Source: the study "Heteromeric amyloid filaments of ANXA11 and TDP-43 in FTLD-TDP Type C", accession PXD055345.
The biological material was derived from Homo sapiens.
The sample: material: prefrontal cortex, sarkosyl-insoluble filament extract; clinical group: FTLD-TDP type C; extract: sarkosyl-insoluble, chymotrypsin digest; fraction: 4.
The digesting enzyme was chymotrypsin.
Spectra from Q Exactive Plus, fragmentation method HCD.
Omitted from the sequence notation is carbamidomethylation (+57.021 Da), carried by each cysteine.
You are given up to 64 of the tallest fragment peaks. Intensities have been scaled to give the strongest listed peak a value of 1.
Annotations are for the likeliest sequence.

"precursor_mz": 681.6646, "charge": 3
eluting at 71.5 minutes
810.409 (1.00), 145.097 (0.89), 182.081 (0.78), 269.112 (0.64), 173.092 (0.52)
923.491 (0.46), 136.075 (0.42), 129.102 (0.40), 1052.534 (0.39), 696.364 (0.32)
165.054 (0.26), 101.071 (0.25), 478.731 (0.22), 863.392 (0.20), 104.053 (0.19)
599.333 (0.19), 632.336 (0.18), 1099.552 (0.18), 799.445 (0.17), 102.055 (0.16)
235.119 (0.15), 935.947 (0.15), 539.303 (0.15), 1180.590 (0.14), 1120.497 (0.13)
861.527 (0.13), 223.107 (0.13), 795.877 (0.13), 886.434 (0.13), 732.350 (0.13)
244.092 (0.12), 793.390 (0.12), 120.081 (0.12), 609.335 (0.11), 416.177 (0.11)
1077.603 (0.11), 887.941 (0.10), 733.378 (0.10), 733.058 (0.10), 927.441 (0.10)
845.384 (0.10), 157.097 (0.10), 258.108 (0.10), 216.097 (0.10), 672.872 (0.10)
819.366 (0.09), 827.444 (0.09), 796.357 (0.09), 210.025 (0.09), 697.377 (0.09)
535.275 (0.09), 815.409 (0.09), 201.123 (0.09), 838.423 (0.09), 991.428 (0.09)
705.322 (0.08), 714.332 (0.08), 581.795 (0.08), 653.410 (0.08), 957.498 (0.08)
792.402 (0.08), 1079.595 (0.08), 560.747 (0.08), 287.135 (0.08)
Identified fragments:
182.081: y1
269.112: y2
609.335: y5
696.364: y6
810.409: y7
923.491: y8
1052.534: y9
1180.590: y10
935.947: y16(2+)
173.092: b2
287.135: b3
416.177: b4
732.350: b7
863.392: b8
1120.497: b10
560.747: b10(2+)
795.877: b14(2+)
887.941: b16(2+)
792.402: y7-H2O
793.390: y7-NH3
581.795: y10-H2O(2+)
927.441: y16-NH3(2+)
714.332: b7-H2O
845.384: b8-H2O
145.097: a2
216.097: NE-CO internal
244.092: NE internal
258.108: QE internal
101.071: imm. Q
102.055: imm. E
104.053: imm. M
136.075: imm. Y
ID: TANEKSTMQELNSRLASY
Probability: 99%
Other possibilities: none in contention
PTMs: none
Elemental formula: C84H139N25O32S
Calculated monoisotopic mass: 2041.9739 Da
Backbone bonds with an ion: 13 of 17
Source protein: Keratin, type I cytoskeletal 9 (KRT9, P35527)
Neutral mass: 2041.972 Da